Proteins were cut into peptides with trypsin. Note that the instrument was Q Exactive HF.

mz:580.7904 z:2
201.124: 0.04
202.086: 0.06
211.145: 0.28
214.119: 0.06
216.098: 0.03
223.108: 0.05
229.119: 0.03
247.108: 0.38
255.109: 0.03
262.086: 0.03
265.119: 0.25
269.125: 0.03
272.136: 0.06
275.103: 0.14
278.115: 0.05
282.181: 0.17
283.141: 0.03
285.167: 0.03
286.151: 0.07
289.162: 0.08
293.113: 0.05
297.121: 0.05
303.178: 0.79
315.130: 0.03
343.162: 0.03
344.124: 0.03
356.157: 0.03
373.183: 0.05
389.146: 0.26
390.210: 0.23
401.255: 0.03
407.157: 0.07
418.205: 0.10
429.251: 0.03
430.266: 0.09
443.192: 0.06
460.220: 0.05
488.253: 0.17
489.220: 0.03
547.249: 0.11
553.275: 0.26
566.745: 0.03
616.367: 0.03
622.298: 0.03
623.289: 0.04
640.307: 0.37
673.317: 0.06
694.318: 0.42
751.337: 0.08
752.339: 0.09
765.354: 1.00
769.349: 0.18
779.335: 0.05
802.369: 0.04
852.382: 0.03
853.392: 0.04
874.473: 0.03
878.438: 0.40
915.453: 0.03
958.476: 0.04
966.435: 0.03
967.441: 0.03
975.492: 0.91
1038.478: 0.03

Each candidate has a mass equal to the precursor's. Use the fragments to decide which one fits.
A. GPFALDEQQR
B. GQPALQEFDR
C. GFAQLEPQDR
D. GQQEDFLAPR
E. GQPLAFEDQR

E.

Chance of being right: 0.99
Peak annotations: 211.145 int PL | 282.181 int PLA | 283.141 b3 | 285.167 y2-H2O | 286.151 y2-NH3 | 303.178 y2 | 418.205 y3 | 429.251 int PLAF | 488.253 y8 2+ | 547.249 y4 | 673.317 int PLAFED | 694.318 y5 | 765.354 y6 | 878.438 y7 | 975.492 y8
Further peaks fit a co-eluting peptide: EYNVEANM(+15.99)ESYTNR (3+), giving 289.162 y2 | 293.113 b2 | 390.210 y3 | 407.157 b3 | 553.275 y4 | 640.307 y5 | 769.349 y6